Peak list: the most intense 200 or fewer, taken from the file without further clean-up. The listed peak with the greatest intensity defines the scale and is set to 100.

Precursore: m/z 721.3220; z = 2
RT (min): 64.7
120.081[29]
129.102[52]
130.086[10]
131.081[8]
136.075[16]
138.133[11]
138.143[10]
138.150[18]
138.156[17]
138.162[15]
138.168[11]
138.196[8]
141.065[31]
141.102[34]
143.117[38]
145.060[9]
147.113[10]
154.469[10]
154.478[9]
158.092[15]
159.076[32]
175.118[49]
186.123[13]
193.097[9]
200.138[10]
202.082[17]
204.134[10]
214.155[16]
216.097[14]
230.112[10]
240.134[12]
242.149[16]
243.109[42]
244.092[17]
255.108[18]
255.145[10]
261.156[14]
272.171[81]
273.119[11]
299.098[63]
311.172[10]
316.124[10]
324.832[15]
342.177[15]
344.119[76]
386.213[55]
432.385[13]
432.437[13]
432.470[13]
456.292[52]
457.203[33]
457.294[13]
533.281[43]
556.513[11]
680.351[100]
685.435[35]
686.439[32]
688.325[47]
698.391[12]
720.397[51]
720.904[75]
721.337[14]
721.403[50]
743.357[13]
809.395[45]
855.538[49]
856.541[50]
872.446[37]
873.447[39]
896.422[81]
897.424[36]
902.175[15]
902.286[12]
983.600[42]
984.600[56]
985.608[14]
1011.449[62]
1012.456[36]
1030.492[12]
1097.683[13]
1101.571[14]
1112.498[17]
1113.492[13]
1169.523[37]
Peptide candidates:
* GTNGTDSEFFNPR, 0.99
Mods: none
Formula: C61H88N18O23
Calculated mass: 1440.6270 Da
Explained intensity: 35%
Bond coverage: 11 of 12
Order not fixed by the main ion series: G1-T2
Marked peaks: 120.081 (immonium F), 131.081 (a2), 141.065 (b2-H2O), 158.092 (y1-NH3), 159.076 (b2), 175.118 (y1), 255.108 (b3-H2O), 255.145 (y2-NH3), 272.171 (y2), 273.119 (b3), 386.213 (y3), 533.281 (y4), 680.351 (y5), 809.395 (y6), 896.422 (y7), 897.424 (y7 M+1), 1011.449 (y8), 1012.456 (y8 M+1), 1112.498 (y9), 1113.492 (y9 M+1), 1169.523 (y10)

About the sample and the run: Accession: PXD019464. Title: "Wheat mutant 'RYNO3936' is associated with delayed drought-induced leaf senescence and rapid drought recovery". The sample is from Triticum aestivum. The sample: material: leaf. Protease: trypsin. MS/MS acquired on Orbitrap Fusion.